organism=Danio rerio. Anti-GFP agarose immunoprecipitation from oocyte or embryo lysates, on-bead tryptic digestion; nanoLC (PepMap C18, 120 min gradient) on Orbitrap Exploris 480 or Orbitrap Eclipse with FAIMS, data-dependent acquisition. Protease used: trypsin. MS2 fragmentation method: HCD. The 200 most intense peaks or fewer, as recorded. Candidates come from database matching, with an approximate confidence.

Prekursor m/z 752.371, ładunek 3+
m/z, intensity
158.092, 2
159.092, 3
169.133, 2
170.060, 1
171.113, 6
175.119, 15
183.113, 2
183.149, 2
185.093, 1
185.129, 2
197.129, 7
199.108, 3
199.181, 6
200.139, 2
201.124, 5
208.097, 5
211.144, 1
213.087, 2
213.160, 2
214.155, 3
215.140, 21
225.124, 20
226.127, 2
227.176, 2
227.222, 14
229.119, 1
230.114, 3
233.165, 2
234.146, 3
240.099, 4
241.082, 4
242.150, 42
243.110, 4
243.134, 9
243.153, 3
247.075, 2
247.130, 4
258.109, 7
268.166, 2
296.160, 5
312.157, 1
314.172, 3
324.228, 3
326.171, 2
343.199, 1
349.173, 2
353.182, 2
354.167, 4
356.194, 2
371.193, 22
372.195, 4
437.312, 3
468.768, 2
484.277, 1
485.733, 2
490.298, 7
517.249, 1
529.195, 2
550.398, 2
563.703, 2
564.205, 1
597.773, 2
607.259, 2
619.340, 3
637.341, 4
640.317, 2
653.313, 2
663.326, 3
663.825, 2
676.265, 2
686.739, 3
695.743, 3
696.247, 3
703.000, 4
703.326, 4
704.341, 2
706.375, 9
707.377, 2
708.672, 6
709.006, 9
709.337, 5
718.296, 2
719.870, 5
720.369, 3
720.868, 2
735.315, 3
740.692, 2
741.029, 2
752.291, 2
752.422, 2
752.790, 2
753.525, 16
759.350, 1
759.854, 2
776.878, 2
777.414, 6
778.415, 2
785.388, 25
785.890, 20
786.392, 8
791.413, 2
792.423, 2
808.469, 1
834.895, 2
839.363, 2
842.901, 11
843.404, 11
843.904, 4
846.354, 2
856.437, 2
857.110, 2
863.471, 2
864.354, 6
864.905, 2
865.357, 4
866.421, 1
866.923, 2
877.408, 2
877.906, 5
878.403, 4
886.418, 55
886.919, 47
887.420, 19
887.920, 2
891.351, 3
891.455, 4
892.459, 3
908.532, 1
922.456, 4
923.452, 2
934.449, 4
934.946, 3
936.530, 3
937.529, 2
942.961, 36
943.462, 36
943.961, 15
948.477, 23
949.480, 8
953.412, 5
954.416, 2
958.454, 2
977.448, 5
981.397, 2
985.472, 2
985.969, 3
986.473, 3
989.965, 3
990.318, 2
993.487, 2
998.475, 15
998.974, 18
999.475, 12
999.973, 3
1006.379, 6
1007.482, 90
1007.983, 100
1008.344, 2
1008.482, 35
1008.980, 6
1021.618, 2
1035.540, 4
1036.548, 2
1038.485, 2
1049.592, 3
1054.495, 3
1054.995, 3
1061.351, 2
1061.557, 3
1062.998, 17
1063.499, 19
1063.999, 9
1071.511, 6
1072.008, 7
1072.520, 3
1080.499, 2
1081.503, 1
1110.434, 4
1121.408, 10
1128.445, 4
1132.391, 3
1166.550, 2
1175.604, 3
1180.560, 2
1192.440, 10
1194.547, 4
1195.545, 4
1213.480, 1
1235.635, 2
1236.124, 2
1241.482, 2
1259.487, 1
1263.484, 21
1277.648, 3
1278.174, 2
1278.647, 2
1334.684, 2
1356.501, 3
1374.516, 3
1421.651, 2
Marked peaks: nothing assigned
Proposed peptide: unassigned
Precursor neutral mass: 2254.091 Da